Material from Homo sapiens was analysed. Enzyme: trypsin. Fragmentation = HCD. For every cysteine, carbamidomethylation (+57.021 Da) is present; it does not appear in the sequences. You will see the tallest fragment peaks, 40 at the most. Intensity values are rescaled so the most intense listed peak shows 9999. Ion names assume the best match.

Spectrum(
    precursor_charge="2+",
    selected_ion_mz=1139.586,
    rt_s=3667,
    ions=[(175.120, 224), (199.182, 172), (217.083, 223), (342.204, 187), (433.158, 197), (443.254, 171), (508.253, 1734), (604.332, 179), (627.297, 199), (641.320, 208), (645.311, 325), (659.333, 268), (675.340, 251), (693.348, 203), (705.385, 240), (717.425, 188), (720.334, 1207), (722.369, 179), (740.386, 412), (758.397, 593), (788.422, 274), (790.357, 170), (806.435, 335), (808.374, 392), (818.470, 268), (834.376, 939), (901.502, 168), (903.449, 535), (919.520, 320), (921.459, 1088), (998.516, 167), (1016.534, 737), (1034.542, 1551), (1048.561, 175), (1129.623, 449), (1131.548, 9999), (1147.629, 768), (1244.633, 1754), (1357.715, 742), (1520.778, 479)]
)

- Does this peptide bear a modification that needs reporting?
  Yes, this peptide has deamidation on N3.

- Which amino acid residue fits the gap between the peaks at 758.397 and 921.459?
  The spacing of 163.062 matches tyrosine (Y), whose residue mass is 163.063.

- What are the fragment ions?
  175.120 → y1
508.253 → y4
720.334 → y6
834.376 → y7
1131.548 → y10
1244.633 → y11
1357.715 → y12
1520.778 → y13
342.204 → b3
443.254 → b4
659.333 → b6
758.397 → b7
921.459 → b8
1034.542 → b9
1147.629 → b10
641.320 → b6-H2O
740.386 → b7-H2O
903.449 → b8-H2O
1016.534 → b9-H2O
1129.623 → b10-H2O
199.182 → a2
217.083 → int(N[Deamidated]T)
433.158 → int(N[Deamidated]TTD)

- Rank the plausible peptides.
  1. LLN[Deamidated]TTDVYLLPSLNPDGFER - 0.99

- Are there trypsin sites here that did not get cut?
  No site was missed.